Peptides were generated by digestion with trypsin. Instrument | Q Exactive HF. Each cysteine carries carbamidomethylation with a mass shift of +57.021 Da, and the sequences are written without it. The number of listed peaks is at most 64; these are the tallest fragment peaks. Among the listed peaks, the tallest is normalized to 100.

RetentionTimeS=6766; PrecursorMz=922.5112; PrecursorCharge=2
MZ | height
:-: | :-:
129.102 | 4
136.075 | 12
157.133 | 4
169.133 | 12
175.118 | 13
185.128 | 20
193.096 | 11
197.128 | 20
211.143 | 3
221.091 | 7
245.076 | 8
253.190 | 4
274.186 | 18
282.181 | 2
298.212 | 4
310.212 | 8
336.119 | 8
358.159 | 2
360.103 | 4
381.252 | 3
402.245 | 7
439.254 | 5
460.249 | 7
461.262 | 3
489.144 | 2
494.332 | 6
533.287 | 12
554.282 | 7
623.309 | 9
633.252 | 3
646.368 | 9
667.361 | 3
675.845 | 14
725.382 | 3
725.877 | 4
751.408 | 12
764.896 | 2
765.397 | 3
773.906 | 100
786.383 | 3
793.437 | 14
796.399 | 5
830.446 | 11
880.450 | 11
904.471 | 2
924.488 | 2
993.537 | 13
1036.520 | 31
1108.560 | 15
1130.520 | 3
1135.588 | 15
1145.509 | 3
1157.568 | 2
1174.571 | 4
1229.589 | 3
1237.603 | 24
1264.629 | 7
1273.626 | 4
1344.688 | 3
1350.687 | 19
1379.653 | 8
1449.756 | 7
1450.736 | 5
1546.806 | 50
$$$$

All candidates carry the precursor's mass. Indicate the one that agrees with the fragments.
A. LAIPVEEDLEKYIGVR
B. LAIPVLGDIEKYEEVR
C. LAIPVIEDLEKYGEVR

LAIPVIEDLEKYGEVR, candidate C.

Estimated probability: 99%
Peaks accounted for: 773.906 (y13^2+), 1546.806 (y13), 1237.603 (y10), 185.128 (b2), 197.128 (internal-PV), 1350.687 (y11), 274.186 (y2), 1108.560 (y9), 675.845 (y11^2+), 175.118 (y1), 993.537 (y8), 751.408 (y6), 169.133 (internal-PV-28), 136.075 (Imm-Y), 830.446 (y14^2+), 880.450 (y7), 623.309 (y5), 245.076 (internal-ED), 310.212 (internal-IPV), 554.282 (internal-PVIED), 1449.756 (y12), 460.249 (y4), 494.332 (b5), 439.254 (internal-PVIE), 298.212 (b3), 157.133 (a2), 725.877 (y12^2+ M+1), 725.382 (y12^2+), 765.397 (y13-17^2+), 211.143 (internal-IP), 667.361 (internal-PVIEDL), 358.159 (internal-IED), 282.181 (internal-AIP), 764.896 (y13-18^2+)
Apparently also in the isolation window: GYDEDEVNEFLMQVR (2+), giving 221.091 (b2), 336.119 (b3), 402.245 (y3), 533.287 (y4), 646.368 (y5), 793.437 (y6), 1036.520 (y8), 1135.588 (y9), 1264.629 (y10), 1379.653 (y11)